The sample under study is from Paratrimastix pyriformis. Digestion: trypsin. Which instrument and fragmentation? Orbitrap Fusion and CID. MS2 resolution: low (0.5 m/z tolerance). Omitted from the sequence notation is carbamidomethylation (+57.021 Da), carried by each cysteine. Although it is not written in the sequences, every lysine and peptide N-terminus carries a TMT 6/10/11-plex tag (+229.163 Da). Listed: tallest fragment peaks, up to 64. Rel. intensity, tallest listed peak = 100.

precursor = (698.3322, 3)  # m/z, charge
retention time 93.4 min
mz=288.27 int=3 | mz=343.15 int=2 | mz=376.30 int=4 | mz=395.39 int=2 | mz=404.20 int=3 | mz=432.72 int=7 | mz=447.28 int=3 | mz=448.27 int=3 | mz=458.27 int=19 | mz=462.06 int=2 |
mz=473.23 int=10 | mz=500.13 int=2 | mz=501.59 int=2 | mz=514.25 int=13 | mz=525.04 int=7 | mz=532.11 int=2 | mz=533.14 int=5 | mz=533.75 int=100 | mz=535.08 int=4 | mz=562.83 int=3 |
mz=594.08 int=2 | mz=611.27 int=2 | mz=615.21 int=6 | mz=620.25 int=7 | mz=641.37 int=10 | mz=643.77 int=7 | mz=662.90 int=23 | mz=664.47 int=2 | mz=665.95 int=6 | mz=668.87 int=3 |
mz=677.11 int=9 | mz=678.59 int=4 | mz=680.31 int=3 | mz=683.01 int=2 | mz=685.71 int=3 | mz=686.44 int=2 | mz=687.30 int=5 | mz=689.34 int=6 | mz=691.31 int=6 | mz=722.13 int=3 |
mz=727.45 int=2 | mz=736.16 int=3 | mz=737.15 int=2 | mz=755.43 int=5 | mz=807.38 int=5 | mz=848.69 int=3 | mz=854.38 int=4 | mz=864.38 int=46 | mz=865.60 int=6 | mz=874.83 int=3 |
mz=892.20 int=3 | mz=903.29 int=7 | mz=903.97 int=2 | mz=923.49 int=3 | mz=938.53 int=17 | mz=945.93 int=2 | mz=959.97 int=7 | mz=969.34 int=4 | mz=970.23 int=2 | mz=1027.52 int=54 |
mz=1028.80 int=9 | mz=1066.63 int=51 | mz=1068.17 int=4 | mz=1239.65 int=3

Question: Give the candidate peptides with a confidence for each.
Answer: TFEEAGYPDYAM(+15.99)QGIR [99%]

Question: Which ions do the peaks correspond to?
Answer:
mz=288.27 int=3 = y2 | mz=343.15 int=2 = unassigned | mz=376.30 int=4 = unassigned | mz=395.39 int=2 = unassigned | mz=404.20 int=3 = unassigned | mz=432.72 int=7 = unassigned | mz=447.28 int=3 = unassigned | mz=448.27 int=3 = unassigned | mz=458.27 int=19 = unassigned | mz=462.06 int=2 = unassigned |
mz=473.23 int=10 = y4 | mz=500.13 int=2 = unassigned | mz=501.59 int=2 = unassigned | mz=514.25 int=13 = b7(2+) | mz=525.04 int=7 = unassigned | mz=532.11 int=2 = unassigned | mz=533.14 int=5 = unassigned | mz=533.75 int=100 = y9(2+) | mz=535.08 int=4 = unassigned | mz=562.83 int=3 = b8(2+) |
mz=594.08 int=2 = unassigned | mz=611.27 int=2 = b9-H2O(2+) | mz=615.21 int=6 = y10(2+) | mz=620.25 int=7 = unassigned | mz=641.37 int=10 = unassigned | mz=643.77 int=7 = y11(2+) | mz=662.90 int=23 = unassigned | mz=664.47 int=2 = unassigned | mz=665.95 int=6 = unassigned | mz=668.87 int=3 = unassigned |
mz=677.11 int=9 = unassigned | mz=678.59 int=4 = unassigned | mz=680.31 int=3 = unassigned | mz=683.01 int=2 = unassigned | mz=685.71 int=3 = unassigned | mz=686.44 int=2 = unassigned | mz=687.30 int=5 = unassigned | mz=689.34 int=6 = unassigned | mz=691.31 int=6 = y6 | mz=722.13 int=3 = unassigned |
mz=727.45 int=2 = unassigned | mz=736.16 int=3 = unassigned | mz=737.15 int=2 = unassigned | mz=755.43 int=5 = unassigned | mz=807.38 int=5 = b5 | mz=848.69 int=3 = unassigned | mz=854.38 int=4 = y7 | mz=864.38 int=46 = b6 | mz=865.60 int=6 = unassigned | mz=874.83 int=3 = b13(2+) |
mz=892.20 int=3 = unassigned | mz=903.29 int=7 = unassigned | mz=903.97 int=2 = unassigned | mz=923.49 int=3 = unassigned | mz=938.53 int=17 = unassigned | mz=945.93 int=2 = unassigned | mz=959.97 int=7 = b15(2+) | mz=969.34 int=4 = y8 | mz=970.23 int=2 = y8 isotope | mz=1027.52 int=54 = b7 |
mz=1028.80 int=9 = unassigned | mz=1066.63 int=51 = y9 | mz=1068.17 int=4 = unassigned | mz=1239.65 int=3 = b9

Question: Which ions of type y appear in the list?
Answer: y2, y4, y6, y7, y8, y9, y10 and y11.